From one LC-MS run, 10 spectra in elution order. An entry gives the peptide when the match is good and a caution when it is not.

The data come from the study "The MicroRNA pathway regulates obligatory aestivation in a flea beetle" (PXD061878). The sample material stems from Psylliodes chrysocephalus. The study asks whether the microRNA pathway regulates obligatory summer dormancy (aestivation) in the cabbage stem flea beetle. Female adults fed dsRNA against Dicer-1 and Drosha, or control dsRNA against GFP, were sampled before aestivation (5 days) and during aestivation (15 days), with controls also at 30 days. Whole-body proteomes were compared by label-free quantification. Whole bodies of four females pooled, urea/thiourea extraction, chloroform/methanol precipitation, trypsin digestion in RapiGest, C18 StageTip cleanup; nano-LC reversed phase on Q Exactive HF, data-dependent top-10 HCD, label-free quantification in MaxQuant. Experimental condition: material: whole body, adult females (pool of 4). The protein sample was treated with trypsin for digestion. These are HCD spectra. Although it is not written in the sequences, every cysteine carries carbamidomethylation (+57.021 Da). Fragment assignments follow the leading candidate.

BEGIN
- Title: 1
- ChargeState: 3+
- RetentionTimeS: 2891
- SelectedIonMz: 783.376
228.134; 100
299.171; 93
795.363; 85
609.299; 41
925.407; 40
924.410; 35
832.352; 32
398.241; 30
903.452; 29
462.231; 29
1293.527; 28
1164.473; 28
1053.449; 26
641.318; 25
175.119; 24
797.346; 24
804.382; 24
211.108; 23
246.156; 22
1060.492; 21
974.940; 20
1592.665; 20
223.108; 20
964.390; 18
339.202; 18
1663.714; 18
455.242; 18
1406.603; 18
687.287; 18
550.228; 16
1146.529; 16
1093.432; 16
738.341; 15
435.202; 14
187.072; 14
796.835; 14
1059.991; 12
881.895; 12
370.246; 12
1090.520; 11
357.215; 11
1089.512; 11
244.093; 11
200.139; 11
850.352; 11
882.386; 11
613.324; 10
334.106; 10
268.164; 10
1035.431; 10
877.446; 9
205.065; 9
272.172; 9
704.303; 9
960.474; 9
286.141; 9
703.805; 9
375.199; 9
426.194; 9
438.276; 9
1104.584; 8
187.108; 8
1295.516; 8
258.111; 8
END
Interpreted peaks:
m/z 175.12: y1
m/z 187.07: int GE
m/z 187.11: int VS
m/z 200.14: a2
m/z 211.11: b2-NH3
m/z 228.13: b2
m/z 244.09: int EN
m/z 299.17: b3
m/z 357.22: int AVVS
m/z 370.25: a4
m/z 398.24: b4
m/z 435.20: y3
m/z 550.23: y4
m/z 687.29: y5
m/z 703.81: y11²⁺
m/z 704.30: y11²⁺+i
m/z 796.84: y13²⁺
m/z 832.35: y14²⁺
m/z 850.35: y6
m/z 881.90: y15²⁺
m/z 925.41: y16²⁺
m/z 964.39: y7
m/z 974.94: y17²⁺
m/z 1059.99: y19²⁺
m/z 1060.49: y19²⁺+i
m/z 1093.43: y8
m/z 1164.47: y9
m/z 1293.53: y10
m/z 1406.60: y11
m/z 1592.67: y13
m/z 1663.71: y14
Rank 1: VQAVVSVAGELEAENYHDMER selected as M+2 [near certain, 99%]
Calculated mass: 2345.0958 Da | Backbone bonds with an ion: 17 of 20 | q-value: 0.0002 | Protein match: Spectrin beta chain (PSYICH_LOCUS1264, A0A9P0CIG6) | Stretches of unproven order: V1-Q2, G9-E10, M19-E20

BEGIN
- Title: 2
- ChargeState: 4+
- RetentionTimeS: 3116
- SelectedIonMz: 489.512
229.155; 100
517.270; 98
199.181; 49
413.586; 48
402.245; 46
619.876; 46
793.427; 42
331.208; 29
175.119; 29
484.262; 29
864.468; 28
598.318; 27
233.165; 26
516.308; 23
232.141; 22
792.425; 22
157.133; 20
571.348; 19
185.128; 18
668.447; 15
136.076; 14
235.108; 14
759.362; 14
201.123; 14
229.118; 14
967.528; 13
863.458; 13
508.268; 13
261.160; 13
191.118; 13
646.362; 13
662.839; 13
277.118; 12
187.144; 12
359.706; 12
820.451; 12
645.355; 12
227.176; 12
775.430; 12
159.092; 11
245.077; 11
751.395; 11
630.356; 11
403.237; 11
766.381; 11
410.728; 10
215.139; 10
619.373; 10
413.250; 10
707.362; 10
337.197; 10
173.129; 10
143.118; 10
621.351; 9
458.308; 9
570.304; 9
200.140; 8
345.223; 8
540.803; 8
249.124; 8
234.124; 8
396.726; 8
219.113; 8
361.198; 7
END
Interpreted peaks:
m/z 175.12: y1
m/z 232.14: y2
m/z 331.21: y3
m/z 337.20: b3
m/z 402.25: y4
m/z 410.73: b7²⁺
m/z 484.26: b8²⁺
m/z 517.27: y5
m/z 540.80: b9²⁺
m/z 598.32: b10²⁺
m/z 630.36: y6
m/z 662.84: b11²⁺
m/z 707.36: b6
m/z 820.45: b7
Rank 1: KHAPCILFIDEIDAVGR selected as M+1 [near certain, 99%]
Calculated mass: 1953.0142 Da | Backbone bonds with an ion: 12 of 16 | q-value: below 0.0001 | Protein match: AAA+ ATPase domain-containing protein (PSYICH_LOCUS7359, A0A9P0CQK3) | Stretches of unproven order: K1-A3, P4-I6

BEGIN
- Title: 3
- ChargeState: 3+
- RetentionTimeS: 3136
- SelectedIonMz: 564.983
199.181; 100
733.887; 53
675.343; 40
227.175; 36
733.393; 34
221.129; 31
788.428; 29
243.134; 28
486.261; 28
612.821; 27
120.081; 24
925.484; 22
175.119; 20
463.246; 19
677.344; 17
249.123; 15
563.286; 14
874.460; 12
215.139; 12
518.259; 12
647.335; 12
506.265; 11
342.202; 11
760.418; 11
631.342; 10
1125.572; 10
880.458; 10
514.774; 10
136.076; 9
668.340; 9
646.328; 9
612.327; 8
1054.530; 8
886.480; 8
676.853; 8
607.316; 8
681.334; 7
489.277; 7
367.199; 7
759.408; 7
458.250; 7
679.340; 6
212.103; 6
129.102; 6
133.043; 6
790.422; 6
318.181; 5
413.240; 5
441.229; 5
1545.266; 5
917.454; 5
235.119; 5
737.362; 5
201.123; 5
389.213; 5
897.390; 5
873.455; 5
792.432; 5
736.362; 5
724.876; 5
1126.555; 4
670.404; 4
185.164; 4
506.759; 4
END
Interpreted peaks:
m/z 175.12: y1
m/z 199.18: a2
m/z 201.12: int TV
m/z 215.14: int LE-CO
m/z 227.18: b2
m/z 243.13: int LE
m/z 342.20: int LEV
m/z 413.24: int LEVA
m/z 463.25: y8²⁺
m/z 489.28: y4
m/z 563.29: y10²⁺
m/z 612.82: y11²⁺
m/z 668.34: y12-H2O²⁺
m/z 675.34: y6
m/z 677.34: y12²⁺
m/z 724.88: y13-H2O²⁺
m/z 733.89: y13²⁺
m/z 788.43: y7
m/z 790.42: y14²⁺
m/z 925.48: y8
m/z 1054.53: y9
m/z 1125.57: y10
Rank 1: LILEVAQ[+0.9840]HLGENTVR [near certain, 99%]
Calculated mass: 1691.9206 Da | Backbone bonds with an ion: 11 of 14 | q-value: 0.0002 | Protein match: ATP synthase subunit beta (PSYICH_LOCUS10510, A0A9P0GE64) | Stretches of unproven order: G10-E11, N12-V14

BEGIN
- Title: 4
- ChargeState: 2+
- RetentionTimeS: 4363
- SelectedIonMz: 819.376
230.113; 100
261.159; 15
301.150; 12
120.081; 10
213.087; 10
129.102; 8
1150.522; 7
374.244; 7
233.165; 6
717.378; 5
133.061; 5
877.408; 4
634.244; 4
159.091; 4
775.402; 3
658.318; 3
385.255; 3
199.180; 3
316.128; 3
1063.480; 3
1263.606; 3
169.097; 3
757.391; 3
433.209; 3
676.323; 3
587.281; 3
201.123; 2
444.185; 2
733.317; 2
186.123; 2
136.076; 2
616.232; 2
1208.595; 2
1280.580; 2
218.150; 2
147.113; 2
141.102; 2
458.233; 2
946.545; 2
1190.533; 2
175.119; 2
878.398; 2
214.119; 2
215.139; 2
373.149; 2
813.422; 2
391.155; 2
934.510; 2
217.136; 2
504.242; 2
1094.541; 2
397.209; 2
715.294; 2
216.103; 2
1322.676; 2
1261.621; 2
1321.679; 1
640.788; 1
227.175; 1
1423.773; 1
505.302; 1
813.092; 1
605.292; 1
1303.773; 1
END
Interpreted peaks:
m/z 120.08: Imm-F
m/z 133.06: y1
m/z 141.10: int AP-CO
m/z 169.10: int AP
m/z 213.09: y2-NH3
m/z 230.11: y2
m/z 301.15: y3
m/z 433.21: b4
m/z 504.24: b5
m/z 587.28: b6-H2O
m/z 605.29: b6
m/z 658.32: b7-H2O
m/z 676.32: b7
m/z 757.39: b8-H2O
m/z 775.40: b8
m/z 1190.53: b13
Rank 1: FGLDATAVGDEGGFAPN [near certain, 98%]
Calculated mass: 1636.7369 Da | Backbone bonds with an ion: 9 of 16 | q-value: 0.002 | Stretches of unproven order: F1-D4, G9-G13

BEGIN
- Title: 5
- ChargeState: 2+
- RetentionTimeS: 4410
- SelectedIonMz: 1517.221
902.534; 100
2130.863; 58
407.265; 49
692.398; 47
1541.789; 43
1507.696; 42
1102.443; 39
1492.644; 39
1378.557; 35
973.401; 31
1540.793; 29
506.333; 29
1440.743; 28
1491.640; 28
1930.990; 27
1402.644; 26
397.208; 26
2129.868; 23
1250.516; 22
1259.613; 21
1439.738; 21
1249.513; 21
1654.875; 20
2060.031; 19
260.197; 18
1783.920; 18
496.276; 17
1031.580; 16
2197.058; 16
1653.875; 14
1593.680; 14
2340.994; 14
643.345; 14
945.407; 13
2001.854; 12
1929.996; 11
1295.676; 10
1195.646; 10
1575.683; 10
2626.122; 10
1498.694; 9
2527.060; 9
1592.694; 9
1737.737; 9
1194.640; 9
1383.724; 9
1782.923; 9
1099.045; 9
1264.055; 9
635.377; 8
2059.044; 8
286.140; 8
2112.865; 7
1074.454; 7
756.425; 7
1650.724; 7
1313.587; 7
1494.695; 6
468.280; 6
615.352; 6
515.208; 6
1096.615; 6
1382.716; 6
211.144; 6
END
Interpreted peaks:
m/z 211.14: int PI
m/z 260.20: y2
m/z 286.14: b3
m/z 397.21: int EPIG
m/z 407.27: y3
m/z 496.28: int PIGEV
m/z 506.33: y4
m/z 515.21: b5
m/z 635.38: y5
m/z 643.35: int PIGEVF
m/z 692.40: y6
m/z 902.53: y8
m/z 945.41: a9
m/z 973.40: b9
m/z 1031.58: y9
m/z 1074.45: a10
m/z 1102.44: b10
m/z 1194.64: y10
m/z 1195.65: y10+i
m/z 1249.51: b11
m/z 1250.52: b11+i
m/z 1378.56: b12
m/z 1382.72: y12
m/z 1383.72: y12+i
m/z 1439.74: y13
m/z 1440.74: y13+i
m/z 1491.64: b13
m/z 1492.64: b13+i
m/z 1507.70: precursor-NH3²⁺
m/z 1540.79: y14
m/z 1541.79: y14+i
m/z 1592.69: b14
m/z 1653.88: y15
m/z 1654.88: y15+i
m/z 1782.92: y16
m/z 1783.92: y16+i
m/z 1930.00: y17
m/z 1930.99: y17+i
m/z 2059.04: y18
m/z 2060.03: y18+i
m/z 2112.87: b19-NH3
Rank 1: VEGNDSSFHEFEITGSTYEPIGEVFLK selected as M+2 [near certain, 99%]
Calculated mass: 3030.4135 Da | Backbone bonds with an ion: 17 of 26 | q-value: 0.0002 | Protein match: Calcium-transporting ATPase (PSYICH_LOCUS15424, A0A9P0DBF1) | Stretches of unproven order: V1-G3, N4-D5, S6-H9, S16-T17, P20-I21, L26-K27

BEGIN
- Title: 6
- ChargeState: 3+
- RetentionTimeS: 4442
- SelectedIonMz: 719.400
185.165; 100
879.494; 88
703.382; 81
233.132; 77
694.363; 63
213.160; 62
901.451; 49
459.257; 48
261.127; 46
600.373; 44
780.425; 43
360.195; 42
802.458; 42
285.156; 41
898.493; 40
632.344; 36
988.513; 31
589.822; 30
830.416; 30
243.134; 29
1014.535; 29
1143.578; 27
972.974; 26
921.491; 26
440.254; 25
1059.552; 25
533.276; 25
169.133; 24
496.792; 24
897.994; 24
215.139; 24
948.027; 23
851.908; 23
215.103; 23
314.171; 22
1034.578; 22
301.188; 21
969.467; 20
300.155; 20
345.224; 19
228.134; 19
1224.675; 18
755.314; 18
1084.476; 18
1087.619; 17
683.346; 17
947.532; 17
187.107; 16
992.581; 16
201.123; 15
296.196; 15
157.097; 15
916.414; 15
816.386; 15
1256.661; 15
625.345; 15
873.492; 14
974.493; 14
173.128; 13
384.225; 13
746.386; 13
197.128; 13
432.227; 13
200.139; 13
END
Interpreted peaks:
m/z 197.13: b2-CH4SO
m/z 233.13: a2
m/z 261.13: b2
m/z 296.20: b3-CH4SO
m/z 360.20: b3
m/z 600.37: y6
m/z 897.99: y17²⁺
m/z 898.49: y17²⁺+i
m/z 947.53: y18²⁺
m/z 948.03: y18²⁺+i
m/z 1087.62: y10
m/z 1224.68: y11
Rank 1: M[+15.9949]LVTAADVIHSWTIPSLGVK selected as M+2 [toss-up, 60%]

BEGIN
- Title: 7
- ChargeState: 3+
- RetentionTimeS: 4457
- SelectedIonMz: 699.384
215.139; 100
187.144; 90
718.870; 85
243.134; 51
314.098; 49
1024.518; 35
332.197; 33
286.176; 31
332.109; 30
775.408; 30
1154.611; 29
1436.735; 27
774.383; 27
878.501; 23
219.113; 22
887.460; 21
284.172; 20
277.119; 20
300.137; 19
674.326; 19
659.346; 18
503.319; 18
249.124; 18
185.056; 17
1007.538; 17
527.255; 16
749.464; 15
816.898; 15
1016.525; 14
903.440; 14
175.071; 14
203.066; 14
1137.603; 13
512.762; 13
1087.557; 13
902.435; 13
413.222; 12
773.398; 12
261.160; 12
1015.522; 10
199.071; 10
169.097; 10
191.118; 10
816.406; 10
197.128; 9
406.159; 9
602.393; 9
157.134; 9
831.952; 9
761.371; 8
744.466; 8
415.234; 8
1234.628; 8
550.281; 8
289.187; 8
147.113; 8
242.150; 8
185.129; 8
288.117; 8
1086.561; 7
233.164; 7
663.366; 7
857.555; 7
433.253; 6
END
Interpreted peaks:
m/z 157.13: int LA-CO
m/z 169.10: int PA
m/z 185.13: int LA
m/z 187.14: a2
m/z 191.12: int AF-CO
m/z 197.13: b2-H2O
m/z 215.14: b2
m/z 219.11: int AF
m/z 233.16: int FL-CO
m/z 261.16: int FL
m/z 286.18: b3
m/z 300.14: int PAM
m/z 332.20: int LAF
m/z 413.22: int LPAM
m/z 415.23: b4-H2O
m/z 512.76: y9²⁺
m/z 550.28: int PAMIH
m/z 659.35: y6
m/z 663.37: int PAMIHI
m/z 718.87: y13²⁺
m/z 774.38: y7
m/z 775.41: y14²⁺
m/z 831.95: y15²⁺
m/z 887.46: y8
m/z 1024.52: y9
m/z 1137.60: y10
m/z 1436.74: y13
Rank 1: TLAFLLPAMIHIDGQTTPR selected as M+1 [near certain, 99%]
Calculated mass: 2094.1296 Da | Backbone bonds with an ion: 10 of 18 | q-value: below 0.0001 | Protein match: RNA helicase (PSYICH_LOCUS2707, A0A9P0CID6) | Stretches of unproven order: T1-L2, P7-M9, G14-R19

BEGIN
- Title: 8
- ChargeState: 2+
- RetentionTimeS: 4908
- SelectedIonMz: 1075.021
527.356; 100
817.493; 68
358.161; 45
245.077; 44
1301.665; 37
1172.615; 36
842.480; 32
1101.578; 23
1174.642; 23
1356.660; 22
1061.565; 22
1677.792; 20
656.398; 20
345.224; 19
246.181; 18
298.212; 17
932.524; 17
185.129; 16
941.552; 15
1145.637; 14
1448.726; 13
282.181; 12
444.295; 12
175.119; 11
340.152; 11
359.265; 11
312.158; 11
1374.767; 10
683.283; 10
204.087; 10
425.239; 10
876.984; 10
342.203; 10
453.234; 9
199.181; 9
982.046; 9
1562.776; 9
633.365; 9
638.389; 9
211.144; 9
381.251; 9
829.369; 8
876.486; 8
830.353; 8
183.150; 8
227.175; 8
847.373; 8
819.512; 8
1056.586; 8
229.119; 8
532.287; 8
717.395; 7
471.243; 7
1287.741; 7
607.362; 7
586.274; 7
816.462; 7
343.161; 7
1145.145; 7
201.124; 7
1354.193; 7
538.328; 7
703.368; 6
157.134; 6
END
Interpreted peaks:
m/z 157.13: int AI-CO
m/z 185.13: int AI
m/z 199.18: int II-CO
m/z 201.12: int DI-CO
m/z 227.18: int II
m/z 229.12: int DI
m/z 245.08: b2
m/z 246.18: y2
m/z 282.18: int PAI
m/z 340.15: b3-H2O
m/z 342.20: int DII
m/z 343.16: int IDN
m/z 358.16: b3
m/z 359.27: y3
m/z 381.25: int PAIV
m/z 453.23: b4-H2O
m/z 471.24: b4
m/z 527.36: y5
m/z 586.27: b5
m/z 638.39: y6-H2O
m/z 656.40: y6
m/z 683.28: b6-NH3
m/z 829.37: b7-H2O
m/z 830.35: b7-NH3
m/z 842.48: y7
m/z 941.55: y8
m/z 1101.58: y9
m/z 1172.62: y10
m/z 1301.67: y11
m/z 1448.73: y12
m/z 1562.78: y13
m/z 1677.79: y14
Rank 1: EDIIDNFEACVWEPAIVK selected as M+1 [near certain, 99%]
Calculated mass: 2147.0245 Da | Backbone bonds with an ion: 14 of 17 | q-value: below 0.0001 | Protein match: T-complex protein 1 subunit eta (PSYICH_LOCUS4413, A0A9P0CRP6) | Stretches of unproven order: E1-D2, P14-A15, V17-K18

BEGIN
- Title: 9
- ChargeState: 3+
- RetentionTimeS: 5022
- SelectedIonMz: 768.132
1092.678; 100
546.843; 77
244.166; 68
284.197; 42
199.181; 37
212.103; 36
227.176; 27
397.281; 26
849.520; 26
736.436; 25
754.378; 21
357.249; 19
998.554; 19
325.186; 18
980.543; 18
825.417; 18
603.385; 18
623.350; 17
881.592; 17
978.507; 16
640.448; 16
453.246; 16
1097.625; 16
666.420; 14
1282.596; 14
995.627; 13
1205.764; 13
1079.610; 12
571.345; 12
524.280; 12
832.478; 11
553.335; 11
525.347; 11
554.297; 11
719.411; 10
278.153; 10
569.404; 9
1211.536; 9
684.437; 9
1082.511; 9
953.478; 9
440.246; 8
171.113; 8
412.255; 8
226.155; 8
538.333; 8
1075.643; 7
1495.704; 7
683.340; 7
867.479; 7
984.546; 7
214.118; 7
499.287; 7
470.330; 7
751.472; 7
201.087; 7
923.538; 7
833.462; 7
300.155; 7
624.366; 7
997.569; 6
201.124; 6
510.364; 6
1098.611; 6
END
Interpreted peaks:
m/z 171.11: int AV
m/z 199.18: a2
m/z 201.09: int AQ[+0.9840]
m/z 201.12: int LS
m/z 212.10: int PN
m/z 214.12: int GGV
m/z 226.16: y2-H2O
m/z 227.18: b2
m/z 244.17: y2
m/z 284.20: int AVL
m/z 325.19: int LPN
m/z 357.25: y3
m/z 397.28: int AVLL
m/z 412.26: int IQAV
m/z 453.25: int PNIQ
m/z 470.33: y4
m/z 524.28: int PNIQA
m/z 538.33: y10-NH3²⁺
m/z 546.84: y10²⁺
m/z 553.34: b6-H2O
m/z 569.40: y5
m/z 571.35: b6
m/z 603.39: y11²⁺
m/z 623.35: int PNIQAV
m/z 666.42: b7-H2O
m/z 751.47: y7-NH3
m/z 867.48: b9-NH3
m/z 980.54: b11-H2O
m/z 995.63: y9
m/z 998.55: b11
m/z 1075.64: y10-NH3
m/z 1079.61: b12-H2O
m/z 1092.68: y10
m/z 1097.63: b12
m/z 1205.76: y11
Rank 1: LLSGVTIAQ[+0.9840]GGVLPNIQAVLLPK [very likely, 85%] or LLSGVTIAQGGVLPNIQAVLLPK selected as M+1 [long shot, 5%]
Calculated mass: 2301.3672 Da | Backbone bonds with an ion: 10 of 22 | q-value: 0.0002 | Stretches of unproven order: S3-T6, I7-G11, N15-A18, P22-K23

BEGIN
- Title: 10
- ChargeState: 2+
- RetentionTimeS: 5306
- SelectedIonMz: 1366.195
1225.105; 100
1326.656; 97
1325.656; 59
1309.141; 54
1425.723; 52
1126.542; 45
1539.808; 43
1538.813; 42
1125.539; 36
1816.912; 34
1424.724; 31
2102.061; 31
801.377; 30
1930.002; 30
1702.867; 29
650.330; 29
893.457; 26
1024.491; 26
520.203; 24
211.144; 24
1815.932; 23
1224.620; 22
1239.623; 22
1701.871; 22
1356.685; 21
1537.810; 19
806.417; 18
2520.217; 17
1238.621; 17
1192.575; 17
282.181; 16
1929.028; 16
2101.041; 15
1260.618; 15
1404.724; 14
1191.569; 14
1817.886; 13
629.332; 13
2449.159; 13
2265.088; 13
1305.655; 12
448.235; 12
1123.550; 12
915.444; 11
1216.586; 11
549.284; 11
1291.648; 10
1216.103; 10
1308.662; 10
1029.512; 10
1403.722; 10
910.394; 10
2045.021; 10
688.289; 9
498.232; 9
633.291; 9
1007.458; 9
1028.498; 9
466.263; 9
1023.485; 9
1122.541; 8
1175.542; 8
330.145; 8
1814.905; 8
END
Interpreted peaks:
m/z 211.14: b2
m/z 282.18: b3
m/z 448.24: y3
m/z 466.26: b5
m/z 520.20: int PSYGD
m/z 549.28: y4
m/z 629.33: b6
m/z 633.29: int PSYGDL
m/z 650.33: y5
m/z 801.38: b8
m/z 806.42: y7
m/z 893.46: y8
m/z 1007.46: y9-NH3
m/z 1024.49: y9
m/z 1028.50: b10
m/z 1123.55: y20-NH3²⁺
m/z 1125.54: y10
m/z 1126.54: y10+i
m/z 1191.57: b11
m/z 1192.58: b11+i
m/z 1238.62: y11
m/z 1239.62: y11+i
m/z 1325.66: y12
m/z 1326.66: y12+i
m/z 1403.72: b13
m/z 1404.72: b13+i
m/z 1424.72: y13
m/z 1425.72: y13+i
m/z 1537.81: y14
m/z 1538.81: y14+i
m/z 1539.81: y14+2i
m/z 1814.91: y16
Rank 1: IPAPSYGDLNYLVSLTMSGVTTCLR selected as M+3 [near certain, 99%]
Calculated mass: 2727.3612 Da | Backbone bonds with an ion: 18 of 24 | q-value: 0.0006 | Protein match: Tubulin beta chain (PSYICH_LOCUS1766, A0A9P0CFZ7) | Stretches of unproven order: I1-P2, P4-S5, G7-D8, G19-V20, C23-R25